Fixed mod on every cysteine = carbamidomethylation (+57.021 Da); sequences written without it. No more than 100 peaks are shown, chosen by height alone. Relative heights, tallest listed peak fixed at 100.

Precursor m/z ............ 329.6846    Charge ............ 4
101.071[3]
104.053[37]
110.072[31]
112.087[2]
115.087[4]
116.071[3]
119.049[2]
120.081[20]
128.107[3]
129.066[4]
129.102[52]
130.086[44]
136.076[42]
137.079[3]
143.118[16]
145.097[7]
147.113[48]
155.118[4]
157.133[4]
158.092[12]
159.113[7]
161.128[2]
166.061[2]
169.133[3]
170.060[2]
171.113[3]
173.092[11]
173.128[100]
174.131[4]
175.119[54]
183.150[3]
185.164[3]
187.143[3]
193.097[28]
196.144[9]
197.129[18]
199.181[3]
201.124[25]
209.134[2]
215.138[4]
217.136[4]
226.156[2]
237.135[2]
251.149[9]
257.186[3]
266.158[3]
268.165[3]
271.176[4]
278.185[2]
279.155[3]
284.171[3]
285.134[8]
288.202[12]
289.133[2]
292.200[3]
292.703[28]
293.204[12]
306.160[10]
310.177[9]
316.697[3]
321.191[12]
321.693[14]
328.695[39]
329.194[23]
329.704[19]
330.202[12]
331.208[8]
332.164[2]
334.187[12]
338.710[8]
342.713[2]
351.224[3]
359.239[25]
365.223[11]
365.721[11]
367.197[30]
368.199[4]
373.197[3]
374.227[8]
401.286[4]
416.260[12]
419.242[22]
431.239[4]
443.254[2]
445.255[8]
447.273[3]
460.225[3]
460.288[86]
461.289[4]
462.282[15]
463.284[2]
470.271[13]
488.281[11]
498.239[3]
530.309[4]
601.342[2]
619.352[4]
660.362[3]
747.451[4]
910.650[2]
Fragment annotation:
104.053 imm(M)
110.072 imm(H)
129.102 y1-H2O
130.086 y1-NH3
136.076 imm(Y)
137.079 imm(Y) iso1
147.113 y1
226.156 b2
310.177 y2
334.187 PVH internal
338.710 b6++
365.223 b7-H2O++
365.721 b7-NH3++
367.197 y3
368.199 y3 iso1
374.227 b7++
445.255 b4-NH3
447.273 PVHL internal
462.282 b4
463.284 b4 iso1
498.239 y4
619.352 PVHLTA internal
747.451 b7
Top candidate: KPVHLTAAMGYK
Conf.: 0.99
Calculated mass: 1314.7118 Da
Precursor error: -1.9 ppm
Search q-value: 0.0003
Organism: Neurospora crassa
Residues the ladder does not order: K1-P2, V3-H4, L5-T6

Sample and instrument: The sample is from Neurospora crassa. Conditions of this sample: strain: FGSC 2489; genotype: wild type; medium: Vogel's salts, pre-grown on 2% sucrose; treatment: glucomannodextrins; dose: 2 mM; time: 2 minute. Enzyme used for proteolysis: trypsin. Tandem mass spectra were obtained on Q Exactive.